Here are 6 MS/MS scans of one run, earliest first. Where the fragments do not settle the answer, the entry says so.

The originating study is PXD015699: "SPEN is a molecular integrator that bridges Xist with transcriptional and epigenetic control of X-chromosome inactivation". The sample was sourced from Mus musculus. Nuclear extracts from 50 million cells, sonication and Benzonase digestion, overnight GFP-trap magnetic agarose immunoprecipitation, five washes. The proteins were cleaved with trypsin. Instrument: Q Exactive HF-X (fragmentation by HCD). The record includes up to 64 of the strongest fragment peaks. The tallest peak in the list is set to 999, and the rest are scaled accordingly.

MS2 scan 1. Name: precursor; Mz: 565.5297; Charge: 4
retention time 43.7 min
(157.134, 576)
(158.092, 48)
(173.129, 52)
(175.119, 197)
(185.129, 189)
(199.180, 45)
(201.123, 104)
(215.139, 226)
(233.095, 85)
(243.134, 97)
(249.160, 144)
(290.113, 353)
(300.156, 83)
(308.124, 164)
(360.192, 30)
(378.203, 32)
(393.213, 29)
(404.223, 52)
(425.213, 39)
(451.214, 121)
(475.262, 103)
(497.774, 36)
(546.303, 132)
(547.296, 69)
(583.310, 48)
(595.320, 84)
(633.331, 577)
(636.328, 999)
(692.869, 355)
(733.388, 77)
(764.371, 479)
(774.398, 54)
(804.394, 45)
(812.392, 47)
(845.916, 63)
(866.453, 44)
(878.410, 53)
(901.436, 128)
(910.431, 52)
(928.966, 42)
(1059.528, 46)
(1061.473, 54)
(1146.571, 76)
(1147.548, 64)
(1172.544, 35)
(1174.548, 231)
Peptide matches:
#1 ALDCSSSIRQPSLHMSAAAASR	0.90
Molecular formula: C91H155N31O32S2
Calculated mass: 2258.0896 Da
Explained peaks:
175.119,y1
404.223,y4
475.262,y5
546.303,y6
633.331,y7
764.371,y8
901.436,y9
451.214,y9^2+
928.966,y18^2+
185.129,b2
300.156,b3
158.092,y1-NH3
157.134,a2
173.129,internal SI-CO
201.123,internal SI

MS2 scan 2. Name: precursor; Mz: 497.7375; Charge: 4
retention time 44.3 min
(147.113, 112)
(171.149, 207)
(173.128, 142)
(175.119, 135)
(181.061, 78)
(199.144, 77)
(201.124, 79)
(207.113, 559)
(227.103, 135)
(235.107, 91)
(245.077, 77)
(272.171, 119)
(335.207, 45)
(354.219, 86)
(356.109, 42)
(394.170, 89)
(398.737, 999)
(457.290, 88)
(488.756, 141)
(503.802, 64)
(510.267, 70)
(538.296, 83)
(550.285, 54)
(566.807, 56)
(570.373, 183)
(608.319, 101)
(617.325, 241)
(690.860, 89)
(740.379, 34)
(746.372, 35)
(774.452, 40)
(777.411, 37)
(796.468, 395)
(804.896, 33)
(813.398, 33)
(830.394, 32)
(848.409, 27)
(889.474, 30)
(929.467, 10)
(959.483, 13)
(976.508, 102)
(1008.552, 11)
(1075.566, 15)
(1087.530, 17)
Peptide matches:
#1 SFEDEFGTVSDKERVDK	0.99
Molecular formula: C85H130N22O33
Calculated mass: 1986.9171 Da
Explained peaks:
147.113,y1
774.452,y6
889.474,y7
976.508,y8
488.756,y8^2+
1075.566,y9
538.296,y9^2+
617.325,y11^2+
690.860,y12^2+
235.107,b2
959.483,y8-NH3
608.319,y11-H2O^2+
746.372,y13-H2O^2+
207.113,a2

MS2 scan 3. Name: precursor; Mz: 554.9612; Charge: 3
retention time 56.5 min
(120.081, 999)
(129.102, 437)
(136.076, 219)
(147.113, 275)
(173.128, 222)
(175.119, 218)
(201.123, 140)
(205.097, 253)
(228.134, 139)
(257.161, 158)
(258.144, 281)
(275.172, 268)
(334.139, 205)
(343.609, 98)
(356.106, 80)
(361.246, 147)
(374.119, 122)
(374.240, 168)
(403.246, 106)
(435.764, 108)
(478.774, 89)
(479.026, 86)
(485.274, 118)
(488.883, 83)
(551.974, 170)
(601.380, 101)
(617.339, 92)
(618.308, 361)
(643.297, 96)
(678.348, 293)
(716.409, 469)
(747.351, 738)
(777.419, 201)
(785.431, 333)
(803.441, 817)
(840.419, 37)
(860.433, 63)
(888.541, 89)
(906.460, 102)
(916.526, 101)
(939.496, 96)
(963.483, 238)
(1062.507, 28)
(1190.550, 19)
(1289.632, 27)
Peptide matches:
#1 VFRVVDSIEDEVQK	0.99
Molecular formula: C73H119N19O25
Calculated mass: 1661.8625 Da
Explained peaks:
147.113,y1
275.172,y2
374.240,y3
618.308,y5
747.351,y6
860.433,y7
1062.507,y9
403.246,b3
601.380,b5
716.409,b6
803.441,b7
916.526,b8
1289.632,b11
129.102,y1-H2O
257.161,y2-H2O
258.144,y2-NH3
485.274,y4-H2O
785.431,b7-H2O
173.128,internal SI-CO
201.123,internal SI
228.134,internal VQ
374.119,internal EDE
120.081,immonium F

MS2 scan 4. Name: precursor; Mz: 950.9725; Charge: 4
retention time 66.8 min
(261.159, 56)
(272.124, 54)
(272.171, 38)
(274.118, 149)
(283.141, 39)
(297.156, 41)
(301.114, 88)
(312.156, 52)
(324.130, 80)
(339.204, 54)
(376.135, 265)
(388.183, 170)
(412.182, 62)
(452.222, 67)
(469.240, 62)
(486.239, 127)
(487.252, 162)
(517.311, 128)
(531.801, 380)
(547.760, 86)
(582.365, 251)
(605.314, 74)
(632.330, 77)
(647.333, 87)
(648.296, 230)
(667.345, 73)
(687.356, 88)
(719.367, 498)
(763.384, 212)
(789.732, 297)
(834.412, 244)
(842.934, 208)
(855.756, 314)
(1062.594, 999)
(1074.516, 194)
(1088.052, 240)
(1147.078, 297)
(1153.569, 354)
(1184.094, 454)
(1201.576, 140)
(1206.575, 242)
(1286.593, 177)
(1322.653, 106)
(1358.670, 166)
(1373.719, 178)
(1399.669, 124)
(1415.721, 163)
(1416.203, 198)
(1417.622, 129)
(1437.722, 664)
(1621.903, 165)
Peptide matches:
#1 ALDCSSSIRQPSLHMSAAAASRDITLFHAMDTLQR	0.60
Explained peaks:
517.311,y4
632.330,y5
763.384,y6
834.412,y7
486.239,y8^2+
1088.052,y20^2+
1153.569,y21^2+
1358.670,b13

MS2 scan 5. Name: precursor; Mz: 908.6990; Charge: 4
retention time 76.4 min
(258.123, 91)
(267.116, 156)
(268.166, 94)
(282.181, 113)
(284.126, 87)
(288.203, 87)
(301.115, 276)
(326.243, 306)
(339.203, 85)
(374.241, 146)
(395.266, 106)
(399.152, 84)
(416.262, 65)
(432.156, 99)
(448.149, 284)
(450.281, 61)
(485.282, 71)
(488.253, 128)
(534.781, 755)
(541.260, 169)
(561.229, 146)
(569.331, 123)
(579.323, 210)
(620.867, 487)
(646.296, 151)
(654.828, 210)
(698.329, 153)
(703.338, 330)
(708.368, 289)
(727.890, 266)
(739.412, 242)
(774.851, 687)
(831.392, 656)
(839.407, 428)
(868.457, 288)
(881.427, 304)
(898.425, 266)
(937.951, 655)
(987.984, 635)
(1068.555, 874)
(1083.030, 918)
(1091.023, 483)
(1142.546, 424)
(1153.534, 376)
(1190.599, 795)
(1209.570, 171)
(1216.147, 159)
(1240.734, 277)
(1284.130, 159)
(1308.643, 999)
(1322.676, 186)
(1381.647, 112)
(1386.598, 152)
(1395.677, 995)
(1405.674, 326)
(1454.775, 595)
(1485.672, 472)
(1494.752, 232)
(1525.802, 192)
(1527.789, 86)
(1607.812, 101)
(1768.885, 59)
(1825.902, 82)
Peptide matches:
#1 GLSLVGWYHSHPHSPAVPSLQDIDAQMEYQLR	0.90
Molecular formula: C163H243N45O48S
Calculated mass: 3630.7678 Da
Explained peaks:
288.203,y2
416.262,y3
579.323,y4
708.368,y5
839.407,y6
1153.534,y9
1381.647,y11
1825.902,b17

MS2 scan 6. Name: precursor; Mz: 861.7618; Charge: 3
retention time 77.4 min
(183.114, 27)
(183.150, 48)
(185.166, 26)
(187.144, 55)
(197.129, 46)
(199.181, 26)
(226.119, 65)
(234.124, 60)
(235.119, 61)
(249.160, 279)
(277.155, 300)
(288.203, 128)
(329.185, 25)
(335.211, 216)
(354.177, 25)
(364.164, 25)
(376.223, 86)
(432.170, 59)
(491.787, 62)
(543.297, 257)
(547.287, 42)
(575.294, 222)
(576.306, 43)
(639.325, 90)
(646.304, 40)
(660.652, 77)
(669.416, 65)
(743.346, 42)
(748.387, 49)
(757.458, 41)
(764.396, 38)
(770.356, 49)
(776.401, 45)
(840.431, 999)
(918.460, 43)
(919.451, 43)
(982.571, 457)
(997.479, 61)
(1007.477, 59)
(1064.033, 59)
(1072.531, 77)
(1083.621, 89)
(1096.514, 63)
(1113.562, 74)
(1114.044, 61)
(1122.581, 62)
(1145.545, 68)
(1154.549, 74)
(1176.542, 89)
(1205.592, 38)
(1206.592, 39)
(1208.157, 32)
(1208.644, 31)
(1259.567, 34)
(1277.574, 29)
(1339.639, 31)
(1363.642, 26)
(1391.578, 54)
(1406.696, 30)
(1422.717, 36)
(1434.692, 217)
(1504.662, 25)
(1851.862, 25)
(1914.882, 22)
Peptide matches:
#1 YLVLDEADRMLDM(ox)GFEPQIRR	0.90
Molecular formula: C112H179N31O35S2
Calculated mass: 2582.2621 Da
Explained peaks:
669.416,y5
335.211,y5^2+
575.294,y9^2+
277.155,b2
376.223,b3
1206.592,b10
1434.692,b12
543.297,y9-CH4SO^2+
1145.545,y19-NH3^2+
249.160,a2
1406.696,a12
840.431,precursor-CH4SO^3+